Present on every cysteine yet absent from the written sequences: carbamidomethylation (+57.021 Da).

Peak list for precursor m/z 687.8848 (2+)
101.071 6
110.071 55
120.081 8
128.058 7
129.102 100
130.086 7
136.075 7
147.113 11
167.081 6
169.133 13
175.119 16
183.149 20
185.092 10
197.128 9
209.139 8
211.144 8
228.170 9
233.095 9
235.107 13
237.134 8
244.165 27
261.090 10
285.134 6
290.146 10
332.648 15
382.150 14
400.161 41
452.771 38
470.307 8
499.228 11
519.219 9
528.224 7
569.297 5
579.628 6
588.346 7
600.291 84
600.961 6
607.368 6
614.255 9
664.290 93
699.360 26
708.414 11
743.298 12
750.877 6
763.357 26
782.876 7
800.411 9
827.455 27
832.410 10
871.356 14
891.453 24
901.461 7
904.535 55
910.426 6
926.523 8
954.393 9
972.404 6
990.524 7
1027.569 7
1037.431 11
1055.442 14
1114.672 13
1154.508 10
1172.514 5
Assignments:
m/z 110.071: imm. H
m/z 175.119: y1
m/z 233.095: a2
m/z 261.090: b2
m/z 452.771: y8²⁺
m/z 470.307: y4
m/z 607.368: y5
m/z 708.414: y6
m/z 904.535: y8
m/z 1114.672: y10
Ranking:
#1 EMPLPVTHPVVR [99%]
Calculated monoisotopic mass: 1373.7489 Da; Bond coverage: 6 of 11; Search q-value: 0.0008; From protein: Alpha-2-macroglobulin (A2M, Q7SIH1); Observed mass: 1373.755 Da; Order not shown by the fragments: E1-M2, P3-L4, P5-V6, P9-V11

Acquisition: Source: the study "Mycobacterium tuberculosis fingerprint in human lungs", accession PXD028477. The study's record names Homo sapiens and Mycobacterium tuberculosis H37Rv. Conditions of this sample: material: exhaled breath condensate; extract: total protein, trypsin digest. Peptides were produced with trypsin as the protease. These spectra were measured on Q Exactive HF-X.